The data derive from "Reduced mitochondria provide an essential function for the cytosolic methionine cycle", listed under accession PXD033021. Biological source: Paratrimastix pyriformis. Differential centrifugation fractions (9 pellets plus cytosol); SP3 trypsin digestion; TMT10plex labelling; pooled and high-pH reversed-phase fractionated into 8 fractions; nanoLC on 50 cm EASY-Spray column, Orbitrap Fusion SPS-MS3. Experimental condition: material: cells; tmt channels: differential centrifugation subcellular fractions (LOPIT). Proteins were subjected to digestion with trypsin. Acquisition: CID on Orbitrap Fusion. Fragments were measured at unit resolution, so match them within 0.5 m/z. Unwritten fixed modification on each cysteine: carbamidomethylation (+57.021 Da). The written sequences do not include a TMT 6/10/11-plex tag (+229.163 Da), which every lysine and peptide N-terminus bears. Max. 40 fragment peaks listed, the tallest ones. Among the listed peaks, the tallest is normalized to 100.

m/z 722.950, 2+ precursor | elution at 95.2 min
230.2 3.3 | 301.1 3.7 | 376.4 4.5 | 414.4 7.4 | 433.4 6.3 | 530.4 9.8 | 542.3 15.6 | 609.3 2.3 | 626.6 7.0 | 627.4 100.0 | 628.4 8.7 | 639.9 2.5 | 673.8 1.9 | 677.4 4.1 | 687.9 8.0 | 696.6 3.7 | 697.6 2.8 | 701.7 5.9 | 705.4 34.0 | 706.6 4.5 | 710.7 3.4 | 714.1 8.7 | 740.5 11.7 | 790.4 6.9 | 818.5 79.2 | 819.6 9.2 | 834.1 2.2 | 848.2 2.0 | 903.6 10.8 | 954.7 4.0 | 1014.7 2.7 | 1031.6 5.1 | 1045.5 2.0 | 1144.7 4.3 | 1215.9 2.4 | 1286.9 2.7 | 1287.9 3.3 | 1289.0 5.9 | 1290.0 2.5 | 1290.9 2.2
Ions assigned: b1 301.1, y1 376.4, b2 414.4, y2 433.4, y3 530.4, b3 542.3, y4-18 609.3, y4 627.4, y4 M+1 628.4, a4 677.4, b4 705.4, b4 M+1 706.6, prec-18^2 714.1, y5 740.5, a5 790.4, b5 818.5, b5 M+1 819.6, y6 903.6, y7-17 1014.7, y7 1031.6, y8 1144.7
Best candidate: ALQYLPPGK
Estimated confidence: 99%
Monoisotopic mass: 1443.8855 Da; Share of listed intensity explained: 83%; Cleavages seen: 8 of 8; Protein match: Autophagy-related protein 3 (PAPYR_291, A0ABQ8UVC1); Protein positions: 55-63; Order taken from the database: none